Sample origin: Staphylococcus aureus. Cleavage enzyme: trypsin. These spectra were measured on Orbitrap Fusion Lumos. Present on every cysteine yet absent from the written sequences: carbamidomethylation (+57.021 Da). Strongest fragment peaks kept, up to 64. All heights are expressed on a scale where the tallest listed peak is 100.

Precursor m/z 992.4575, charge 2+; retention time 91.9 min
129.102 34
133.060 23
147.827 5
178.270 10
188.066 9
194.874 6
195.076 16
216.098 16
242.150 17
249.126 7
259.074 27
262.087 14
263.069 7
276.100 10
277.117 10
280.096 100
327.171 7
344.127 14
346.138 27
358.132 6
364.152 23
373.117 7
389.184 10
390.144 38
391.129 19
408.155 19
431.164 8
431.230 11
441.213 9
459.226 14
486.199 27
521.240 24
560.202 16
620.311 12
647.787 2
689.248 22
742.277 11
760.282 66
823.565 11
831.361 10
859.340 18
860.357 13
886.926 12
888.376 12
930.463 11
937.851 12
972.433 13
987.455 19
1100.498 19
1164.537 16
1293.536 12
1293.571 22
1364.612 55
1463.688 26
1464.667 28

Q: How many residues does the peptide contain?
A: Its length is 17 residues.

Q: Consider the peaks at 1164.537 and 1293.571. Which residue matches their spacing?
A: Taking the difference yields 129.034, in agreement with glutamate (E), residue mass 129.043.

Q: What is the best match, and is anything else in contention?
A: EFSLKPMDSEEAVLQM(ox)N
Confidence: firm, 99%
Other contenders: none

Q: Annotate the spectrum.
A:
- y1, 133.060
- y2-CH4SO, 216.098
- a2, 249.126
- y2-H2O, 262.087
- y2-NH3, 263.069
- b2, 277.117
- y2, 280.096
- int(PMD), 344.127
- b3-H2O, 346.138
- b3, 364.152
- int(LQM(ox)), 389.184
- y3-H2O, 390.144
- y3-NH3, 391.129
- y3, 408.155
- int(PMDS), 431.164
- b4-H2O, 459.226
- y4, 521.240
- int(PMDSE), 560.202
- y5, 620.311
- int(PMDSEE), 689.248
- b10, 1164.537
- b11, 1293.571
- b12, 1364.612
- b13, 1463.688